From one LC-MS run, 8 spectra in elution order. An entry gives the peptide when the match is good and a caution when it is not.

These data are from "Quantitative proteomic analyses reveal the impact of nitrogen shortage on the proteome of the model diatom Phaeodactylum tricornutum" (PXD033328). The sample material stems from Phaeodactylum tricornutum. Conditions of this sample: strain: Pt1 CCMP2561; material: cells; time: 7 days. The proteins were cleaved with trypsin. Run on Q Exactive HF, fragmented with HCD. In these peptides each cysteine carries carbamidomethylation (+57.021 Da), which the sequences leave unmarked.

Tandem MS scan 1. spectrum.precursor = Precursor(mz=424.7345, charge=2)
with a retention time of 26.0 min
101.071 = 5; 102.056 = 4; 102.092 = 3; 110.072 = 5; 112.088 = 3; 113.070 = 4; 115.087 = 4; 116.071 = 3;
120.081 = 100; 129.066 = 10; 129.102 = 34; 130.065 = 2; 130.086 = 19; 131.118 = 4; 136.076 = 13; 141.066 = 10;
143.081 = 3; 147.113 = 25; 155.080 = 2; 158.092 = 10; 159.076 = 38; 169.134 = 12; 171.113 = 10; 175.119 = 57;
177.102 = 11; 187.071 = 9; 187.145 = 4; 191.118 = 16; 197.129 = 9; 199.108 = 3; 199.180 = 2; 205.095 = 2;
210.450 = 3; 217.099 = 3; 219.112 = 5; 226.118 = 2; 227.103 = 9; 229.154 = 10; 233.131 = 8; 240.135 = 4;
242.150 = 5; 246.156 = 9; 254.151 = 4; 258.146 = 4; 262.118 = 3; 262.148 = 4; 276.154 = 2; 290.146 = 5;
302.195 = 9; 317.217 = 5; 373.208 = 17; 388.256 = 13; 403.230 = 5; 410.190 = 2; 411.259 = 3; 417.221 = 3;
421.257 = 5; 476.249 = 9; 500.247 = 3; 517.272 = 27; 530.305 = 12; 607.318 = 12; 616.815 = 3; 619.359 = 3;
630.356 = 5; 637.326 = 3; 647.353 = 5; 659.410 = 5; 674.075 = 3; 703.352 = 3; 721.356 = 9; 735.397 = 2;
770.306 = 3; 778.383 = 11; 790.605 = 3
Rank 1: AFLAAEAR
Confidence: medium, 65%
Observed mass: 847.454 Da
Assigned peaks: imm. F = 120.08; y1 = 175.12; y5 = 517.27; a2 = 191.12; y1-NH3 = 158.09; y2 = 246.16; y6 = 630.36; b2 = 219.11; b4 = 403.23; imm. E = 102.06; y5-NH3 = 500.25; imm. R-NH3 = 112.09

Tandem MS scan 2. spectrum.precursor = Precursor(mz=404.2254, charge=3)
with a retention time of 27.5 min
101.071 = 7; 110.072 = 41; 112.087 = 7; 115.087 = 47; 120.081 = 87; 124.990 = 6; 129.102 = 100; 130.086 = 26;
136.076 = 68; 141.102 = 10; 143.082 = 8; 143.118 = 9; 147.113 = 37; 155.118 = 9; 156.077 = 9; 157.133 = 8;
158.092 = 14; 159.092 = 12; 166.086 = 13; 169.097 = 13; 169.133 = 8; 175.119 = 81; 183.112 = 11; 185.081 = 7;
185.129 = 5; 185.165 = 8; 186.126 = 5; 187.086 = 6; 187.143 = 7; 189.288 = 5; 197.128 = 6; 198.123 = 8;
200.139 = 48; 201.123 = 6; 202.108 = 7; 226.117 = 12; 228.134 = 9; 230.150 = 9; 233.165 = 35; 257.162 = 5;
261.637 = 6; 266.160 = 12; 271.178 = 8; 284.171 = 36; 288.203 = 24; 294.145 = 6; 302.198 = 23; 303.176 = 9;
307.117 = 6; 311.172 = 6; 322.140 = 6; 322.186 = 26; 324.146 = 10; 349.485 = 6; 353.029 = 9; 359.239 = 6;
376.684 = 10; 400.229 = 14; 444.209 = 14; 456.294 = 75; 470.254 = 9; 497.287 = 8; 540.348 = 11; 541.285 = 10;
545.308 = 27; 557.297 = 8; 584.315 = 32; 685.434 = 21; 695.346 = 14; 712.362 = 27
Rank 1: DKEAIIAWHK
Confidence: fairly high, 85%
Share of listed intensity explained: 25% | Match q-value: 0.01 | Species: Phaeodactylum tricornutum | Observed mass: 1209.654 Da
Assigned peaks: y1-H2O = 129.10; imm. H = 110.07; y1 = 147.11; y2 = 284.17; y1-NH3 = 130.09; b4 = 444.21; imm. W = 159.09; b2-H2O = 226.12; y2-H2O = 266.16; y4 = 541.29; y3 = 470.25; b5 = 557.30; b3(2+) = 187.09

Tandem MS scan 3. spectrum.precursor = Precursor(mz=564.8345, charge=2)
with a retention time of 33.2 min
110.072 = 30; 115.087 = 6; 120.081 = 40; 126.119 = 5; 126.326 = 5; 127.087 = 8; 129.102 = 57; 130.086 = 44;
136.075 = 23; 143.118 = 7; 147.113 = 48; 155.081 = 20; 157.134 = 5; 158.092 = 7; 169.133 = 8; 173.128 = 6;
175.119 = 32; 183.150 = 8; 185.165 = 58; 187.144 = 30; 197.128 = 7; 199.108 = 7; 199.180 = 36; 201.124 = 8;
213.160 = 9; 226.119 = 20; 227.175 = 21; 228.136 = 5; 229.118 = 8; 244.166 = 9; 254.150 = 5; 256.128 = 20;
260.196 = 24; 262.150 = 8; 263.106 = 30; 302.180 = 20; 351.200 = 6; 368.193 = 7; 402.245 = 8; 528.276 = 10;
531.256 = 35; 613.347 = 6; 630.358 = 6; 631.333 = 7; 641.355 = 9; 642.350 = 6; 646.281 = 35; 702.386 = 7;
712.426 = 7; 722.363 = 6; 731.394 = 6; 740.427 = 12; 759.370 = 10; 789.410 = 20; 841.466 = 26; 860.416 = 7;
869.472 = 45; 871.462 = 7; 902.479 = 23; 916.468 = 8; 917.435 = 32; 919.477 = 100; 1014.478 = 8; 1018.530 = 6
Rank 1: LLLSAGPQTTK
Confidence: medium, 80%
Observed mass: 1127.654 Da
Assigned peaks: y1-H2O = 129.10; y1 = 147.11; y1-NH3 = 130.09; a2 = 199.18; y9 = 902.48; b2 = 227.18; y8 = 789.41; y7 = 702.39; y6 = 631.33

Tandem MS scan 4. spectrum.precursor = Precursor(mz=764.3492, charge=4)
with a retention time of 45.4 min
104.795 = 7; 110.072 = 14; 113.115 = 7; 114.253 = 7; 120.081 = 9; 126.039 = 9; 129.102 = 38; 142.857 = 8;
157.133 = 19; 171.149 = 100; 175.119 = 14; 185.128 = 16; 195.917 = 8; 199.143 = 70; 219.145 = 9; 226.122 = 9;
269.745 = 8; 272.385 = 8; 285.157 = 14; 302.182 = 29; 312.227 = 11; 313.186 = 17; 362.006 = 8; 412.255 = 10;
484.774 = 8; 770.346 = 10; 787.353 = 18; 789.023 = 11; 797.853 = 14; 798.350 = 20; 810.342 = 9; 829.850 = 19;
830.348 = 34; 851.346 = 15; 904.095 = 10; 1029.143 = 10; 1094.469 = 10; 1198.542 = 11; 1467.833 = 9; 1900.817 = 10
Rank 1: unassigned
Observed mass: 3053.368 Da

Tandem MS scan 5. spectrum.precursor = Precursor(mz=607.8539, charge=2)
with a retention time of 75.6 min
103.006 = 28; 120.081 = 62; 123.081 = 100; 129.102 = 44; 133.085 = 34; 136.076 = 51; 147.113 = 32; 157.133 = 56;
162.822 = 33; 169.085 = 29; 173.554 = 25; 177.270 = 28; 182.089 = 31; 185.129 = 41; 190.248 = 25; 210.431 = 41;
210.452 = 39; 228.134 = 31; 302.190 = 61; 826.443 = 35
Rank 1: unidentified
Observed mass: 1213.693 Da

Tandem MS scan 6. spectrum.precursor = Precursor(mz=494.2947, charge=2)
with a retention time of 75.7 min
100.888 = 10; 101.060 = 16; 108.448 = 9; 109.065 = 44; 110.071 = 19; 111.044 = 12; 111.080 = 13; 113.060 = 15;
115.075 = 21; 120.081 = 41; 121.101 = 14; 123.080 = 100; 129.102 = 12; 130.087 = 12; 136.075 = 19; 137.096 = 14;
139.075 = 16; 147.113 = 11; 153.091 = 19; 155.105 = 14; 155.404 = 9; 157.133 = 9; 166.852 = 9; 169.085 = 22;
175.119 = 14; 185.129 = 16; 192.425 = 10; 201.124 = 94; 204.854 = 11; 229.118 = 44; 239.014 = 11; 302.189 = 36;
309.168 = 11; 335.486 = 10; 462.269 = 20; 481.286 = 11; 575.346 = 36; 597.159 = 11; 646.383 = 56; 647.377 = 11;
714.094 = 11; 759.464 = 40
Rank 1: DIIALVTSR
Confidence: fairly high, 90%
Share of listed intensity explained: 33% | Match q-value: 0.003 | Species: Phaeodactylum tricornutum | Observed mass: 986.575 Da
Assigned peaks: a2 = 201.12; y6 = 646.38; b2 = 229.12; y7 = 759.46; y5 = 575.35; y4 = 462.27; y1 = 175.12

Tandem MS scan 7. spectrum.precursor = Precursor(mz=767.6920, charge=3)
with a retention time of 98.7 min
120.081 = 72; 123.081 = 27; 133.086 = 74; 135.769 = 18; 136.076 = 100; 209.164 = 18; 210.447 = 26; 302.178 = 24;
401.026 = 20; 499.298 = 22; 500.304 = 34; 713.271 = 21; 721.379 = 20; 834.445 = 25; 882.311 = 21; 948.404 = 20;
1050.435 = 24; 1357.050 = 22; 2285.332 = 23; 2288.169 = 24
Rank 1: no peptide assigned
Observed mass: 2300.054 Da

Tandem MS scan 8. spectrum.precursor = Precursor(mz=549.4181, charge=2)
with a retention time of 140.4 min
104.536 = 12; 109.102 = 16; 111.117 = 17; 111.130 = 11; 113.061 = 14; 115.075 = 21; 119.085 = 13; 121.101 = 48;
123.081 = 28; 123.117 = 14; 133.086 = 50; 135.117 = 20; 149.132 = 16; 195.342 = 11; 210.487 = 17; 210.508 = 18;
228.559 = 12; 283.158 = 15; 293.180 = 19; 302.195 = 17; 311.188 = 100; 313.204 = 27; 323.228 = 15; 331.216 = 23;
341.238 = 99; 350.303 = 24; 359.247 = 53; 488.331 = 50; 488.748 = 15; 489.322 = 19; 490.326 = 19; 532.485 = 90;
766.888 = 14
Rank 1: unidentified
Observed mass: 1096.822 Da